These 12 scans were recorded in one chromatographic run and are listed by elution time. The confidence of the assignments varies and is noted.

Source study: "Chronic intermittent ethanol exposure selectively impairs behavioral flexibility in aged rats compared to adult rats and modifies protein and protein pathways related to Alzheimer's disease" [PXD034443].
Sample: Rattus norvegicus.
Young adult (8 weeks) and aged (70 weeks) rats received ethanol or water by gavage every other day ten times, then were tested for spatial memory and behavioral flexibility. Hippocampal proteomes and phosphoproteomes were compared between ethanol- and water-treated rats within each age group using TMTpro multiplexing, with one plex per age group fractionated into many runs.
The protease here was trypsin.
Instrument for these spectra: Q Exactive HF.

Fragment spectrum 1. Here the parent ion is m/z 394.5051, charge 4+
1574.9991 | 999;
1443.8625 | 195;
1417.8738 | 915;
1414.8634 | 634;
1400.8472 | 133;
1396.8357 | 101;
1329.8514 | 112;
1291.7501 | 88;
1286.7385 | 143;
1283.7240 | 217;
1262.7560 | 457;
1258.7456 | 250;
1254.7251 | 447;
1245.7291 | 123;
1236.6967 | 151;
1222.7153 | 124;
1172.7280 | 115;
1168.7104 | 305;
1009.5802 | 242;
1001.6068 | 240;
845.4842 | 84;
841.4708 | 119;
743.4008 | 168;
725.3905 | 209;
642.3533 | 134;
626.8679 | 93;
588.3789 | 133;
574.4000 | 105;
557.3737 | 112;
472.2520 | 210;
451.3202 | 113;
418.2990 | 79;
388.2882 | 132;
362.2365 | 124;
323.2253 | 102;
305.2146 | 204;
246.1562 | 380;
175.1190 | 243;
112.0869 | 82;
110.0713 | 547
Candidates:
1) [TMTpro]-LRPK[TMTpro]PEAR: 99%
Peaks accounted for:
* 175.12 = y1
* 246.16 = y2
* 472.25 = y4
* 1001.61 = y6
* 418.30 = b1
* 574.40 = b2
* 1329.85 = b6
* 557.37 = b2-NH3
* 1575.00 = prec
* 112.09 = imm. R-NH3
* 305.21 = whole tag

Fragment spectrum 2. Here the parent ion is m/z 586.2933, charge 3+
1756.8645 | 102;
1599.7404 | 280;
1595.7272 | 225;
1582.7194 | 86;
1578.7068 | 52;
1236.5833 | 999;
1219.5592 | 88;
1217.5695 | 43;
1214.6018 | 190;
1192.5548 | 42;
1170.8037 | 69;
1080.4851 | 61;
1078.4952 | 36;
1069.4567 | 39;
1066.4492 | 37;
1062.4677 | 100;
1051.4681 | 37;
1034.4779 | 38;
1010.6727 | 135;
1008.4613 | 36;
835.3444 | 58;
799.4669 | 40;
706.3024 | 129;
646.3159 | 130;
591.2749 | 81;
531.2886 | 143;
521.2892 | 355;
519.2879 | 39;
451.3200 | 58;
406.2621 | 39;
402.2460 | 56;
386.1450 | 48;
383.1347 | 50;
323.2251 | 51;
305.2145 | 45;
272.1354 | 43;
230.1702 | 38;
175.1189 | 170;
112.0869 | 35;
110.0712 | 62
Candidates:
1) [TMTpro]-TDPAALTDDEINR plus a sodium ion in place of a proton (+21.982 Da), site not determined: 90%
Peaks accounted for:
* 175.12 = y1
* 402.25 = y3
* 531.29 = y4
* 646.32 = y5
* 1236.58 = y11
* 406.26 = b1
* 521.29 = b2
* 272.14 = y2-NH3
* 1051.47 = y9-NH3
* 1219.56 = y11-NH3
* 1756.86 = prec
* 591.27 = internal PAALTD[Cation:Na]
* 112.09 = imm. R-NH3
* 305.21 = whole tag

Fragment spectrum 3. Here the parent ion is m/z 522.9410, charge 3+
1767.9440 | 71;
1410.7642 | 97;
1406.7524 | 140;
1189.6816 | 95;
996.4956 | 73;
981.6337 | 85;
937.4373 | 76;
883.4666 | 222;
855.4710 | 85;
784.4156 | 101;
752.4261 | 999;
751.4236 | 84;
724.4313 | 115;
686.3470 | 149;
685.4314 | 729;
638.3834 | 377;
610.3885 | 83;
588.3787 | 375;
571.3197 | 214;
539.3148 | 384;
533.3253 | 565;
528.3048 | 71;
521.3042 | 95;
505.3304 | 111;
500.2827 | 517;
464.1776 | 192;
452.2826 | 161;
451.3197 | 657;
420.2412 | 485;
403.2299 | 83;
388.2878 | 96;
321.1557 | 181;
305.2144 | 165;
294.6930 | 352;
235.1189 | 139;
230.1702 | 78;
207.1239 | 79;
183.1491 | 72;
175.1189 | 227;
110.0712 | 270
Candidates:
1) [TMTpro]-DLPD[Dehydrated]GPDAPIDR: 85%
2) none of these: 15%
Peaks accounted for:
* 175.12 = y1
* 403.23 = y3
* 500.28 = y4
* 571.32 = y5
* 686.35 = y6
* 937.44 = y9
* 420.24 = b1
* 533.33 = b2
* 784.42 = b5
* 996.50 = b7
* 505.33 = a2
* 464.18 = internal PD[Dehydrated]GPD
* 305.21 = whole tag

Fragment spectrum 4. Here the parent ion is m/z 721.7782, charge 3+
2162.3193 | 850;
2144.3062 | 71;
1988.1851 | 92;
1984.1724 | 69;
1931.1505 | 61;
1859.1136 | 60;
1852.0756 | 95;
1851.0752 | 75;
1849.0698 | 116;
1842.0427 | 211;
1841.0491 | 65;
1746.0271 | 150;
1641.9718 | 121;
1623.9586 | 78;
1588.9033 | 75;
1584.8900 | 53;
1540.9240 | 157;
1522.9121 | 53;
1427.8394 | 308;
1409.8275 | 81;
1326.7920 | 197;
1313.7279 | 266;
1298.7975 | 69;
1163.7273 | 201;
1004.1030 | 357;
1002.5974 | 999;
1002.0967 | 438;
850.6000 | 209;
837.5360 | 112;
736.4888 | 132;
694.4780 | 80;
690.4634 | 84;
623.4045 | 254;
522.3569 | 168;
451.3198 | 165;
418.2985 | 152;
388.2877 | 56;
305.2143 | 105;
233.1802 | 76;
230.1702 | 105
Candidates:
1) [TMTpro]-IK[TMTpro]PSEYTLTAK[TMTpro]: 99%
Peaks accounted for:
* 451.32 = y1
* 522.36 = y2
* 623.40 = y3
* 736.49 = y4
* 837.54 = y5
* 1313.73 = y9
* 1746.03 = y10
* 418.30 = b1
* 850.60 = b2
* 1163.73 = b5
* 1326.79 = b6
* 1427.84 = b7
* 1540.92 = b8
* 1641.97 = b9
* 1409.83 = b7-H2O
* 1522.91 = b8-H2O
* 1623.96 = b9-H2O
* 1298.80 = a6
* 305.21 = whole tag

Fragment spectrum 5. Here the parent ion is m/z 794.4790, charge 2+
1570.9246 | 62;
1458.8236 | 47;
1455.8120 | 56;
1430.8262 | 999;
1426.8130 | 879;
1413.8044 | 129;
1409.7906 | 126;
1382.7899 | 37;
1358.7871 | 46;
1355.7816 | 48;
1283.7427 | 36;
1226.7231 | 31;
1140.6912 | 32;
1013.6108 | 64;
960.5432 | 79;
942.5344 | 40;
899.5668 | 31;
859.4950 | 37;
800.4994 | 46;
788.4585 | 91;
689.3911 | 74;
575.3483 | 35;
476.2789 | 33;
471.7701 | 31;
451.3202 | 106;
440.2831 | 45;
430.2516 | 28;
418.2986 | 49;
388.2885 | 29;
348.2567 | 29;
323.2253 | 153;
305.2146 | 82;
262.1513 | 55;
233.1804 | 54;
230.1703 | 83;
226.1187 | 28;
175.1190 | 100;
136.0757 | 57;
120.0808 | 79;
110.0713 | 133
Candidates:
1) [TMTpro]-GNVNVATLLLNR: 99%
Peaks accounted for:
* 175.12 = y1
* 800.50 = y7
* 899.57 = y8
* 1013.61 = y9
* 1226.72 = y11
* 476.28 = b2
* 575.35 = b3
* 689.39 = b4
* 788.46 = b5
* 859.50 = b6
* 960.54 = b7
* 942.53 = b7-H2O
* 305.21 = whole tag

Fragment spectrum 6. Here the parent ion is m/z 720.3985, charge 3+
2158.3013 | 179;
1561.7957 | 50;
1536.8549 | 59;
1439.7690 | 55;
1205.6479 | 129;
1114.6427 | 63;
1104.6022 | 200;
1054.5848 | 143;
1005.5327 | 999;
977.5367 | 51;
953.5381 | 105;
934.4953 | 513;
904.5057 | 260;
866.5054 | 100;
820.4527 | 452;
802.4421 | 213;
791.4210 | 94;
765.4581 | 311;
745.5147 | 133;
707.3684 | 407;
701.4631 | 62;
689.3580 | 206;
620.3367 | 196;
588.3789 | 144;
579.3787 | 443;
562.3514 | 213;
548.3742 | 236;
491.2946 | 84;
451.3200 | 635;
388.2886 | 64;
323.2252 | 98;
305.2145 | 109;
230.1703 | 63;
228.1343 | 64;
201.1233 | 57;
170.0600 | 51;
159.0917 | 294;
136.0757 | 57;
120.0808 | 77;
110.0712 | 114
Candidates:
1) [TMTpro]-WESLNAVTSTWQK[TMTpro] isolated at M+1: 99%
Peaks accounted for:
* 451.32 = y1
* 579.38 = y2
* 765.46 = y3
* 866.51 = y4
* 953.54 = y5
* 1054.58 = y6
* 491.29 = b1
* 620.34 = b2
* 707.37 = b3
* 820.45 = b4
* 934.50 = b5
* 1005.53 = b6
* 1104.60 = b7
* 1205.65 = b8
* 562.35 = y2-NH3
* 689.36 = b3-H2O
* 802.44 = b4-H2O
* 1561.80 = b11-H2O
* 977.54 = a6
* 201.12 = internal SL
* 228.13 = internal LN
* 159.09 = imm. W
* 305.21 = whole tag

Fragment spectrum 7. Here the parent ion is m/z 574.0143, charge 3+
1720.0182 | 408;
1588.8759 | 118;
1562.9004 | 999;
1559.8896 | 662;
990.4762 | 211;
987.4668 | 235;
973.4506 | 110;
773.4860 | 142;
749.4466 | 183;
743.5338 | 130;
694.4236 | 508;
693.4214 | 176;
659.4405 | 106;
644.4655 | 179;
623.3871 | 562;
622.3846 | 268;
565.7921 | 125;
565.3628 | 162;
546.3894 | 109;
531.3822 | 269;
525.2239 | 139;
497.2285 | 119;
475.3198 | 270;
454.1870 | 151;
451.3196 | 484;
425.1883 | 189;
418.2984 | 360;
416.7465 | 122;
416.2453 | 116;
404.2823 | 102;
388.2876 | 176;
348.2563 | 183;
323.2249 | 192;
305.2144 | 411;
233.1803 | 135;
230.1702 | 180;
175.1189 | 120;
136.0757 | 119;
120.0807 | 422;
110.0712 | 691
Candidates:
1) [TMTpro]-LIQNVFEVK[TMTpro] and a sodium ion in place of a proton (+21.982 Da), position not fixed by the fragments: 90%
Peaks accounted for:
* 451.32 = y1
* 418.30 = b1
* 531.38 = b2
* 659.44 = b3
* 773.49 = b4
* 1720.02 = prec
* 120.08 = imm. F
* 305.21 = whole tag

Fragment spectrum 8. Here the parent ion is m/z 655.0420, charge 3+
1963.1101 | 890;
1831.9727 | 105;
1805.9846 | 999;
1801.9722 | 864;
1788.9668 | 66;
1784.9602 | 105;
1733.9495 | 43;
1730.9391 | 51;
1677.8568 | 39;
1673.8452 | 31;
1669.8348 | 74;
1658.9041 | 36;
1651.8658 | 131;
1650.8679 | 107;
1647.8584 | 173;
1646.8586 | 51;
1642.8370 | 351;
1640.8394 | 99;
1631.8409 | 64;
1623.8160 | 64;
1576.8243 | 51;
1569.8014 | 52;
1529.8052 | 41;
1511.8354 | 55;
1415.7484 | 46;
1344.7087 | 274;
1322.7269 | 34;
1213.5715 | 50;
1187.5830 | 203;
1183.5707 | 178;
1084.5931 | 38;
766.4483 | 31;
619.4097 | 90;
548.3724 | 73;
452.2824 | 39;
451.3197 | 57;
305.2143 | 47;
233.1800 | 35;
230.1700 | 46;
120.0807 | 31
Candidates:
1) [TMTpro]-FSLNLGGITDAPK[TMTpro], carrying a sodium ion in place of a proton (+21.982 Da) at an undetermined site: 40%
2) none of these: 60%
Peaks accounted for:
* 451.32 = y1
* 548.37 = y2
* 619.41 = y3
* 1084.59 = y8
* 1511.84 = y12
* 452.28 = b1
* 766.45 = b4
* 1344.71 = b10
* 1415.75 = b11
* 1963.11 = prec
* 120.08 = imm. F
* 305.21 = whole tag

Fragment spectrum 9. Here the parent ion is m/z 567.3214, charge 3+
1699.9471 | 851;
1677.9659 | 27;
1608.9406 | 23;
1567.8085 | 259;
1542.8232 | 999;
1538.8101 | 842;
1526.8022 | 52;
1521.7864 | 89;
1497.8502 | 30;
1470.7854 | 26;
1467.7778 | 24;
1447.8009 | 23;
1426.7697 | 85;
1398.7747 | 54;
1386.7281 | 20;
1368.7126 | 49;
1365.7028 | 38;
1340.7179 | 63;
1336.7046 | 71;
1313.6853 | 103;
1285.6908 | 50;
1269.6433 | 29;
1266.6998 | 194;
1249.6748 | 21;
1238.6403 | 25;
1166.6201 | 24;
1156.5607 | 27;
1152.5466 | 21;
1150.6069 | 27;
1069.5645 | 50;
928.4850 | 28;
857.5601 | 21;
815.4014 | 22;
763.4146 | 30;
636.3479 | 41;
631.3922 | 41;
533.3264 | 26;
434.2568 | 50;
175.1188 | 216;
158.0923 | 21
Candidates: no peptide assigned

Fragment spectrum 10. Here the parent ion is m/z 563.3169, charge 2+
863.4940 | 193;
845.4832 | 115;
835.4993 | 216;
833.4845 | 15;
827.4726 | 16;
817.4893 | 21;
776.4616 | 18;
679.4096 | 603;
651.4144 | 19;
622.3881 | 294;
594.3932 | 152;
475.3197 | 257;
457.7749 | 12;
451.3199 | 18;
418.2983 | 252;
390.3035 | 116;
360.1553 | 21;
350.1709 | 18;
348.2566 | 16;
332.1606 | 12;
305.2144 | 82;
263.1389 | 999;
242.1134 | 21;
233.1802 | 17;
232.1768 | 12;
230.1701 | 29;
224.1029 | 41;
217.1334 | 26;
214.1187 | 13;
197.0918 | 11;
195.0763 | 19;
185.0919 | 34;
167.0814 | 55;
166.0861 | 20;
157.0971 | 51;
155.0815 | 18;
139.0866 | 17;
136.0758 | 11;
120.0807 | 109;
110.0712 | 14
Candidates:
1) [TMTpro]-IGFGPSPF: 99%
Peaks accounted for:
* 166.09 = y1
* 263.14 = y2
* 350.17 = y3
* 418.30 = b1
* 475.32 = b2
* 622.39 = b3
* 679.41 = b4
* 776.46 = b5
* 863.49 = b6
* 332.16 = y3-H2O
* 845.48 = b6-H2O
* 390.30 = a1
* 594.39 = a3
* 651.41 = a4
* 835.50 = a6
* 155.08 = internal GP
* 157.10 = internal PS-CO
* 167.08 = internal PS-H2O
* 185.09 = internal PS
* 224.10 = internal GPS-H2O
* 242.11 = internal GPS
* 120.08 = imm. F
* 305.21 = whole tag

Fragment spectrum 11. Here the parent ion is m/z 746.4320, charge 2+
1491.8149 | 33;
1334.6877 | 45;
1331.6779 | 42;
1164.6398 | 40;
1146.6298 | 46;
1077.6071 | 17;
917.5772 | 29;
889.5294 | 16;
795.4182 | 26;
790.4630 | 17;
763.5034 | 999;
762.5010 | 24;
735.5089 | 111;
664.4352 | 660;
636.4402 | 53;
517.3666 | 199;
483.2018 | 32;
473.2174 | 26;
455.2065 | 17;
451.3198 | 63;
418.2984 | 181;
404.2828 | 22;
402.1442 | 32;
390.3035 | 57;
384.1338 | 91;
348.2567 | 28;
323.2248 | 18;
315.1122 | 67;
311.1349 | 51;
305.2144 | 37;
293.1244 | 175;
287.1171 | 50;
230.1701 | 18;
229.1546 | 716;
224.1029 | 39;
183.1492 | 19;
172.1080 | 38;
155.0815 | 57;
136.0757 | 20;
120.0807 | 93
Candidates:
1) [TMTpro]-IVFVPGC[Carbamidomethyl]SVPL: 99%
Peaks accounted for:
* 229.15 = y2
* 418.30 = b1
* 517.37 = b2
* 664.44 = b3
* 763.50 = b4
* 917.58 = b6
* 1077.61 = b7
* 1164.64 = b8
* 1146.63 = b8-H2O
* 390.30 = a1
* 636.44 = a3
* 735.51 = a4
* 155.08 = internal PG
* 315.11 = internal PGC[Carbamidomethyl]
* 402.14 = internal PGC[Carbamidomethyl]S
* 120.08 = imm. F
* 305.21 = whole tag

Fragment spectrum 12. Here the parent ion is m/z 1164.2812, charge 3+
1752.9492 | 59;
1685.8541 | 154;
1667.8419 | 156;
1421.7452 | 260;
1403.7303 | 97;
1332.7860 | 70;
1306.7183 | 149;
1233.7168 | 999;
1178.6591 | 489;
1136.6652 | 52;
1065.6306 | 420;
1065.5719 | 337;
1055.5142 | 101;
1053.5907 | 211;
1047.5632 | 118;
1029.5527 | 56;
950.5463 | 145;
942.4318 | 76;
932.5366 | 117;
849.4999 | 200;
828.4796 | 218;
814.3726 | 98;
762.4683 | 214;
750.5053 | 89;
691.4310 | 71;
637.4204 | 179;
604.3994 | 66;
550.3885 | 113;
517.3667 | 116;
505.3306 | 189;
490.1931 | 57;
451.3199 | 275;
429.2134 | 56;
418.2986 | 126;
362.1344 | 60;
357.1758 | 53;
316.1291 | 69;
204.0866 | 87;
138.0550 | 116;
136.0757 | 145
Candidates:
1) [TMTpro]-IVSSASTDLQDYTYYFVPAPW[Dioxidation]LSVK[TMTpro]: 90%
Peaks accounted for:
* 451.32 = y1
* 550.39 = y2
* 637.42 = y3
* 750.51 = y4
* 1065.63 = y6
* 1136.67 = y7
* 1233.72 = y8
* 1332.79 = y9
* 418.30 = b1
* 517.37 = b2
* 604.40 = b3
* 691.43 = b4
* 762.47 = b5
* 849.50 = b6
* 950.55 = b7
* 1065.57 = b8
* 1178.66 = b9
* 1306.72 = b10
* 1421.75 = b11
* 1685.85 = b13
* 932.54 = b7-H2O
* 1047.56 = b8-H2O
* 1403.73 = b11-H2O
* 1667.84 = b13-H2O
* 316.13 = internal PW[Dioxidation]
* 357.18 = internal DLQ
* 429.21 = internal PW[Dioxidation]L
* 136.08 = imm. Y